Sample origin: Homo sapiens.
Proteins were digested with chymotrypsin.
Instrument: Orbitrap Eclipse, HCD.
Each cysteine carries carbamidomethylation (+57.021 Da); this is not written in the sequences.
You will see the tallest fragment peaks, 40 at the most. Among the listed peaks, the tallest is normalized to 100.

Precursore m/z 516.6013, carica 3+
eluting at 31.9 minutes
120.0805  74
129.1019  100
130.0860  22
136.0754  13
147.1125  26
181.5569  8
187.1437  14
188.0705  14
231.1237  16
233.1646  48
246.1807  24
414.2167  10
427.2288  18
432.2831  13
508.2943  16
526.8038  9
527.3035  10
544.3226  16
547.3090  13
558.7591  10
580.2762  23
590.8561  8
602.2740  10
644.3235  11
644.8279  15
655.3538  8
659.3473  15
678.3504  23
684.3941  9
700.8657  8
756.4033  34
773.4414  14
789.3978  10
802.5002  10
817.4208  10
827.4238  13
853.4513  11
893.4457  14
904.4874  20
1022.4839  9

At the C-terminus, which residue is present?
The residue is lysine (K).

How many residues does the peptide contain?
Residues: 13.

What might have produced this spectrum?
FLKHESQMDSVVK
Certainty: near certain
Other possibilities: nothing close

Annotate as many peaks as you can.
imm(F) 120.0805
y1-H2O 129.1019
y1-NH3 130.0860
y1 147.1125
a2 233.1646
y2 246.1807
y4 432.2831
y5 547.3090
b9(2+) 558.7591
y10(2+) 580.2762
b10(2+) 602.2740
y11(2+) 644.3235
y11(2+) iso1 644.8279
b5 655.3538
y6 678.3504
y12(2+) 700.8657
y8 893.4457
y9 1022.4839

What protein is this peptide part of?
Receptor expression-enhancing protein 5 (REEP5, Q00765), residues 145 to 157.

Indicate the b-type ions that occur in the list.
b5, b9 and b10.

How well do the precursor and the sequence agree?
Referenced to the computed m/z of 516.6011, the error is +0.5 ppm.

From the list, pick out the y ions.
y1, y2, y4, y5, y6, y8, y9, y10, y11 and y12.